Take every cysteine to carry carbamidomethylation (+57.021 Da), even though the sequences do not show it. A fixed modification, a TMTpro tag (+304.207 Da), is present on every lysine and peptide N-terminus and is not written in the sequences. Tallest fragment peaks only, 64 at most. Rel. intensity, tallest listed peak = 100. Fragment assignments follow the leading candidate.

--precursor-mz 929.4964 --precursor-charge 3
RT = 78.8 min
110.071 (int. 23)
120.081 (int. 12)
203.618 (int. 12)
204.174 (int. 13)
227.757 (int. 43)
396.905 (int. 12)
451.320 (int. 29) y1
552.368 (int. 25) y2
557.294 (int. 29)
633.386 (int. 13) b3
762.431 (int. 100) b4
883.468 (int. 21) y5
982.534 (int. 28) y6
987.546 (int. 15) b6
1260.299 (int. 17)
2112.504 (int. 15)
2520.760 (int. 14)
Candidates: {"TVQEPQGSMSIAASLVSEDTK": "90%"}
Chemical formula: C106[13C]14H202N26[15N]4O42S; Calculated monoisotopic mass: 2785.4665 Da; Matched intensity: 55%; Bonds covered: 7 of 20; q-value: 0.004; From protein: RAB11-binding protein RELCH (RELCH, Q9P260); Precursor neutral mass: 2785.467 Da; Order taken from the database: T1-Q3, P5-Q6, G7-L15, S17-D19

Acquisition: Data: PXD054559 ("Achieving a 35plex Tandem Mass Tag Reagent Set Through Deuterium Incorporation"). The biological source of the sample is Homo sapiens. Conditions of this sample: material: cells. Peptides were generated by digestion with trypsin. Dissociation method: HCD.